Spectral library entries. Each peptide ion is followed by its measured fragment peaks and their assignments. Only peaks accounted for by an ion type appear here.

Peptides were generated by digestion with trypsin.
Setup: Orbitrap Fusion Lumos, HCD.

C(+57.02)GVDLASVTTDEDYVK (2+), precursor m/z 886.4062
129.103 46 y_1-H2O
130.087 12 y_1-NH3
133.043 19 a_1
136.076 49 imm Y
147.113 23 y_1
157.134 20 int(LA-CO)
185.129 20 int(LA)
201.124 15 int(VT)
218.060 68 b_2
229.119 11 int(DL)
246.182 13 y_2
272.125 12 int(GVD)
289.134 32 a_3
300.156 12 int(DLA)
317.129 87 b_3
409.246 19 y_3
414.145 12 b_4-H2O
432.156 94 b_4
517.246 27 a_5
524.273 17 y_4
545.240 18 b_5
588.283 13 a_6
616.276 16 b_6
653.316 24 y_5
768.344 12 y_6
869.391 25 y_7
970.438 79 y_8
1069.506 34 y_9
1156.538 100 y_10
1227.576 89 y_11
1340.659 19 y_12
1455.677 29 y_13
Conf.: 99%

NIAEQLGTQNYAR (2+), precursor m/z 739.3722
102.055 7 imm E
136.076 19 imm Y
175.120 62 y_1
200.140 100 a_2
228.135 44 b_2
299.173 23 b_3
329.147 13 int(AEQ)
428.216 9 b_4
523.264 7 y_4
538.264 11 b_5-H2O
651.323 9 y_5
752.371 9 y_6
809.393 75 y_7
922.476 35 y_8
1050.536 22 y_9
1179.578 19 y_10
1250.614 29 y_11
Conf.: 99%

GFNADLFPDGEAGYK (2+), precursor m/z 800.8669
120.081 100 imm F
129.103 73 y_1-H2O
130.087 17 y_1-NH3
136.076 91 imm Y
147.113 33 y_1
177.103 29 a_2
205.098 16 b_2
301.116 18 int(NAD)
319.141 15 b_3
414.200 24 int(NADL)
438.237 18 y_4
624.302 21 y_6
836.381 98 y_8
983.450 46 y_9
1096.536 16 y_10
1211.562 17 y_11
Conf.: 99%

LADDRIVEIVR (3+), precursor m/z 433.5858
157.134 23 a_2
158.093 2 y_1-NH3
175.120 20 y_1
185.129 7 b_2
257.162 3 y_2-NH3
274.189 2 y_2
387.273 6 y_3
442.790 17 y_7^2
498.306 3 y_4-H2O
500.304 65 y_8^2
516.317 8 y_4
557.817 48 y_9^2
593.336 100 y_10^2
615.385 5 y_5
728.470 6 y_6
912.484 3 b_8
Conf.: 99%

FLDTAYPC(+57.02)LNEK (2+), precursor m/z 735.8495
102.055 12 imm E
120.081 95 imm F
129.103 55 y_1-H2O
130.087 14 y_1-NH3
136.076 45 imm Y
147.113 27 y_1
233.166 81 a_2
258.146 10 y_2-H2O
261.161 23 b_2
332.162 25 int(AYP)
376.188 19 b_3
390.201 13 y_3
503.284 10 y_4
614.262 10 int(PC(+57.02)LNE)
760.368 100 y_6
923.432 37 y_7
994.470 13 y_8
1095.518 10 y_9
1210.543 19 y_10
Conf.: 99%

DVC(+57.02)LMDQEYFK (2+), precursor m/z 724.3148
101.071 10 imm Q
102.055 10 imm E
104.053 20 imm M
120.081 74 imm F
129.103 55 y_1-H2O
130.087 18 y_1-NH3
133.043 36 imm C(cam)
136.076 100 imm Y
147.113 32 y_1
187.108 46 a_2
215.104 14 b_2
277.156 18 y_2-NH3
294.183 12 y_2
375.135 22 b_3
457.247 10 y_3
829.378 17 y_6
960.421 25 y_7
1073.503 14 y_8
Conf.: 99%